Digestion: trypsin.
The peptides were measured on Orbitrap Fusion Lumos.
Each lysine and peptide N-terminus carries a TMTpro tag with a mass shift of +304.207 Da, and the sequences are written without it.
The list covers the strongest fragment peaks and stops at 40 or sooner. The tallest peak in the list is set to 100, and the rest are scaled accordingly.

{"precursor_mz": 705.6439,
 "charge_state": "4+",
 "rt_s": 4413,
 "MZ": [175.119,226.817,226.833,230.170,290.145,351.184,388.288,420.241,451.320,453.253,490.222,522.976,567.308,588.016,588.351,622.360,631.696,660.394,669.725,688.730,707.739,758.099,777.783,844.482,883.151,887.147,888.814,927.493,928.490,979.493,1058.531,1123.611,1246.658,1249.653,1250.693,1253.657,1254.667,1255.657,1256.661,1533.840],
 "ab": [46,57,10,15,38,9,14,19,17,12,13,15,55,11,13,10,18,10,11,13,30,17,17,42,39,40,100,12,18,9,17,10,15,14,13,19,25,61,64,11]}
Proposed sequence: DESIRLDKPVMLGGPLAEDR
How sure: 90%
Explained intensity: 26%; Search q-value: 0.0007
Annotated peaks: 175.119 y1 +R, 290.145 y2 +D, 490.222 y4 +AE, 927.493 y9, 1058.531 y10 +M, 420.241 b1 +D, 453.253 b5^2, 567.308 b7^2 +LD, 588.016 b10^3 +KPV, 631.696 b11^3 +M, 588.351 b10^3+i